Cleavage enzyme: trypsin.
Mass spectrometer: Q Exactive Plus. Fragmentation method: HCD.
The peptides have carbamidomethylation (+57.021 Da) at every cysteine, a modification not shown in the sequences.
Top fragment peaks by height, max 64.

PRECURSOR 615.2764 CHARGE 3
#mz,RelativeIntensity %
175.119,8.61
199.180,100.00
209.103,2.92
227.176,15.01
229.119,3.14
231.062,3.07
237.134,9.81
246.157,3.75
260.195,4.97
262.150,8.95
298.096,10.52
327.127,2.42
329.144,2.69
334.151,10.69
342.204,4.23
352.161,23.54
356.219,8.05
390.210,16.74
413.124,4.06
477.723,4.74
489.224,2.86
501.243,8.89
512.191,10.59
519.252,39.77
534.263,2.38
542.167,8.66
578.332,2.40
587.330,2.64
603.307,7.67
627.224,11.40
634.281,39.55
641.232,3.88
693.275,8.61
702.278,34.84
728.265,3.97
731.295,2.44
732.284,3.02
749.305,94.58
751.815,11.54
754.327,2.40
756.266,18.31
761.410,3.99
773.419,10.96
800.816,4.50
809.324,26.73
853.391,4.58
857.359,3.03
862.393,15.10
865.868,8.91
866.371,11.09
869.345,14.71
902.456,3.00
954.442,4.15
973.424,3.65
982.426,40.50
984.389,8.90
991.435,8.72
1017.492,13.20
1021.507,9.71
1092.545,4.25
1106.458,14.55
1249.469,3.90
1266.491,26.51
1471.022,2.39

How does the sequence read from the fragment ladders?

Precursor m/z 615.2764 at 3+ works out to 1842.807 Da neutral mass.

Here is the y series, read from the C-terminus and starting from water plus a proton (19.018):
y1 175.119: +156.101 = R
y2 262.150: +87.031 = S
y3 390.210: +128.060 = Q
y4 519.252: +129.042 = E
y5 634.281: +115.029 = D
y6 749.305: +115.024 = D
y7 862.393: +113.088 = L/I
y8 991.435: +129.042 = E
y9 1106.458: +115.023 = D
y10 1266.491: +160.033 = C(+57.02)
Gap from the last y ion to MH+: 577.32 = residues left unassigned

b series from the N-terminal end, starting value H+ (1.007):
b2 227.176: +226.169 = tentatively L/I + L/I
b3 342.204: +115.028 = D
b5 578.332: +236.128 = possibly H + V
b7 853.391: +275.059 = possibly C(+57.02) + D
b8 982.426: +129.035 = E

Reading, N- to C-terminus: [226.169 Da]D[236.128 Da]CDELDDEQSR (unresolved stretches are given as masses). L = Leu or Ile.

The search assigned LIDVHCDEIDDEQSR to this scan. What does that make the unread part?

226.169 = LI (calculated 226.168)
236.128 = VH (calculated 236.127)
The peptide's calculated mass is 1842.805 Da.

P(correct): 99%
Annotated peaks: 175.119 y1; 199.180 a2; 227.176 b2; 229.119 ID internal; 231.062 DD internal; 237.134 VH internal; 262.150 y2; 298.096 HC internal; 342.204 b3; 352.161 DVH internal; 390.210 y3; 413.124 HCD internal; 501.243 y4-H2O; 512.191 DVHC internal; 519.252 y4; 542.167 HCDE internal; 578.332 b5; 634.281 y5; 693.275 y11-H2O++; 702.278 y11++; 731.295 y6-H2O; 732.284 y6-NH3; 749.305 y6; 751.815 y12++; 800.816 y13-NH3++; 809.324 y13++; 853.391 b7; 857.359 y14-NH3++; 862.393 y7; 865.868 y14++; 866.371 y14++ iso1; 954.442 a8; 973.424 y8-H2O; 982.426 b8; 991.435 y8; 1106.458 y9; 1249.469 y10-NH3; 1266.491 y10
Probable second peptide in the scan: VNDEGIIEDAR/2 at m/z 615.80, with 246.157 y2; 329.144 b3; 603.307 y5; 773.419 y7; 902.456 y8